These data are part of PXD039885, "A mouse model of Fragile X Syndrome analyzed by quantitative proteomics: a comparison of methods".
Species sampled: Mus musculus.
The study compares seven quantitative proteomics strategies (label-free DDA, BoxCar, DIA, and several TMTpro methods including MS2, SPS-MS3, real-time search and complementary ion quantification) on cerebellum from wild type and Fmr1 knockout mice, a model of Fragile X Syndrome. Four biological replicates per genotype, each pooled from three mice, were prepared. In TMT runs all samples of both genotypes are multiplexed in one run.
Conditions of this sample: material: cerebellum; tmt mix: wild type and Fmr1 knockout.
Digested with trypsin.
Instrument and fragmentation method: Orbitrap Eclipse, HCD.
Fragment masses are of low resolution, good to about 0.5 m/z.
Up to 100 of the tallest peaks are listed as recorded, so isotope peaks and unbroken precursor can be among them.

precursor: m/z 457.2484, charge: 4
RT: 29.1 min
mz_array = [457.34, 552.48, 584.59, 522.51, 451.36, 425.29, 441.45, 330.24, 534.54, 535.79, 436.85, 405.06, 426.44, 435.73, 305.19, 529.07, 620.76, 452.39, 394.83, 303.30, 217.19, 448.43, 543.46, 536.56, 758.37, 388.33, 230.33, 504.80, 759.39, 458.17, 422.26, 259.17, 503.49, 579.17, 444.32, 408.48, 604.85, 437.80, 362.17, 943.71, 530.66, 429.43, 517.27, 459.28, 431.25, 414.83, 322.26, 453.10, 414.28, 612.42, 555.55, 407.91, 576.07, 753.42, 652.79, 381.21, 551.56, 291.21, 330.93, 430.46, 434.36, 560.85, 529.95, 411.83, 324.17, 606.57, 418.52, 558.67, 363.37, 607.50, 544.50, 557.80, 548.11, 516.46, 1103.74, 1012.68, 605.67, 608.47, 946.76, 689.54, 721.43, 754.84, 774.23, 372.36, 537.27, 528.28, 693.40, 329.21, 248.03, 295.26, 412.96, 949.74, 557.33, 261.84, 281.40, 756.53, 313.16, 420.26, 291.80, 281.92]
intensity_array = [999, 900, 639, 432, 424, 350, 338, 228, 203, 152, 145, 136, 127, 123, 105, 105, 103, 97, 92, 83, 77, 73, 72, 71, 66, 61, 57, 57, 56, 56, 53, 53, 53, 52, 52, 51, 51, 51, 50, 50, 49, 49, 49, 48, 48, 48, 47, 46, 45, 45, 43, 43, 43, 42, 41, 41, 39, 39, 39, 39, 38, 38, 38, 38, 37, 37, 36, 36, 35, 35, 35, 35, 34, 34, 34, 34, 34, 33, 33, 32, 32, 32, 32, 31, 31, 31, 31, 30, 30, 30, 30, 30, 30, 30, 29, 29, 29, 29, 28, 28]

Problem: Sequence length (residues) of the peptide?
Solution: The peptide is 10 residues long.

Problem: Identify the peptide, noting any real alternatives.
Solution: [+304.2071]-RM[+15.9949]DEISDHAK[+304.2071]
Assignment confidence: secure

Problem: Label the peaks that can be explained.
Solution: 330.24 (y3++); 435.73 (b8+++); 451.36 (y1); 452.39 (y1 isotope); 522.51 (y2); 552.48 (y7++); 584.59 (b7++); 1103.74 (y7)

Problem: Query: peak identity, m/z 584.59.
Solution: That's b7++ at m/z 584.59, in other words the first 7 residues (RMDEISD), charge 2+.

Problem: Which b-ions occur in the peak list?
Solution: b7 and b8.

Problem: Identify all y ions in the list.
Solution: y1, y2, y3 and y7.